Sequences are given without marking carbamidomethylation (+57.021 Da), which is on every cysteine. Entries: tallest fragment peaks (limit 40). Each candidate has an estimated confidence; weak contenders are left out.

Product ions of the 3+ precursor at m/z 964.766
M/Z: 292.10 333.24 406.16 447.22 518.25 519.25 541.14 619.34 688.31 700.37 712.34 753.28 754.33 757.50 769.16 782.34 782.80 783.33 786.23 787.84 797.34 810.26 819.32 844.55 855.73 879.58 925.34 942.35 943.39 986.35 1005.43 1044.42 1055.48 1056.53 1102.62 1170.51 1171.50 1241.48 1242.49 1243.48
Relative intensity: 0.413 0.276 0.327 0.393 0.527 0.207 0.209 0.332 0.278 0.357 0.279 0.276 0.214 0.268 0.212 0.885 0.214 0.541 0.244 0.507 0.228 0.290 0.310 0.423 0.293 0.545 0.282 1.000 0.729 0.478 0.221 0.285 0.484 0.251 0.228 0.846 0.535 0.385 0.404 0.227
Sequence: YQNYLAQENNGNELADICYTANTGR
Assignment confidence: near certain, 99%
Not ruled out: none
Calculated monoisotopic mass: 2891.2780 Da
Share of listed intensity explained: 54%
Bond coverage: 12 of 24
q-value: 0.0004
Protein match: Beta-ketoacyl synthase (Tery_3822, Q10Y08)
Residues: 498-522
Organism: Trichodesmium erythraeum
Neutral mass: 2891.276 Da
Residues whose order the peaks leave open: Y1-Q2, Y4-A6, Q7-L14, T23-R25
Ions assigned: 942.35: y8; 782.34: y7; 1170.51: y10; 943.39: y8 isotope; 1171.50: y10 isotope; 518.25: y5; 1055.48: y9; 292.10: b2; 447.22: y4; 1241.48: y11; 619.34: y6; 406.16: b3; 925.34: y8-NH3; 333.24: y3; 753.28: b6; 1056.53: y9 isotope; 541.14: a4; 519.25: y5 isotope

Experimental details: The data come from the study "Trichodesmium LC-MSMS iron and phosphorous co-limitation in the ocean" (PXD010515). The sample derives from Trichodesmium erythraeum IMS101. Sample details: strain: IMS101. The peptides result from digestion with trypsin. The experiment used Orbitrap Fusion as its mass spectrometer. MS2 resolution: low (0.5 m/z tolerance).